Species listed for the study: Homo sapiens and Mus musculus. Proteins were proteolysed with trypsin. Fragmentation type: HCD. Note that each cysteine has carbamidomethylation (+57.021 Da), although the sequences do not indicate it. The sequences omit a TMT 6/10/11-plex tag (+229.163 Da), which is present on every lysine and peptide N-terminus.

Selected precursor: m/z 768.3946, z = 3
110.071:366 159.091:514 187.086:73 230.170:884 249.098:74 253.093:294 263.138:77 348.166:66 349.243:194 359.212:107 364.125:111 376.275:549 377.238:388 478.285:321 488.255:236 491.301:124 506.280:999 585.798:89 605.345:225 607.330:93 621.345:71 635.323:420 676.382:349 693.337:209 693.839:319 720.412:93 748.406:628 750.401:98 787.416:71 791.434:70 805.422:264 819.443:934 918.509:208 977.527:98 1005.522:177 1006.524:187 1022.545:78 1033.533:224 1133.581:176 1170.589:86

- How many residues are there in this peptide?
  15 amino acid residues.

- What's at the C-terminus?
  Lysine, i.e. K.

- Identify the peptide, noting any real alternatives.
  EEFLAWQHDLEANDK
Estimated confidence: 99%
Also possible: none in contention

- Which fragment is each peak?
  819.443: b5
230.170: tag ion
748.406: b4
376.275: y1
159.091: imm. W
635.323: b3
110.071: imm. H
676.382: y4
693.839: b9^2+ 13C
253.093: internal-HD
805.422: y5
488.255: b2
605.345: y3
1033.533: y7
693.337: b9^2+
918.509: y6
1006.524: b6 13C
1005.522: b6
1133.581: b7
491.301: y2
359.212: b1
977.527: a6
607.330: a3
720.412: a4
585.798: y8^2+
1170.589: y8
787.416: y5-H2O

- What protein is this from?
  5'-AMP-activated protein kinase subunit beta-1 (Prkab1, Q9R078, Mus musculus), residues 58 to 72.

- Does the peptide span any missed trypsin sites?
  No, none.

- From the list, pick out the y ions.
  y1, y2, y3, y4, y5, y6, y7 and y8.

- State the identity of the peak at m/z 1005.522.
  Ion: b6. m/z: 1005.522. Corresponds to the first 6 residues (EEFLAW), charge 1+.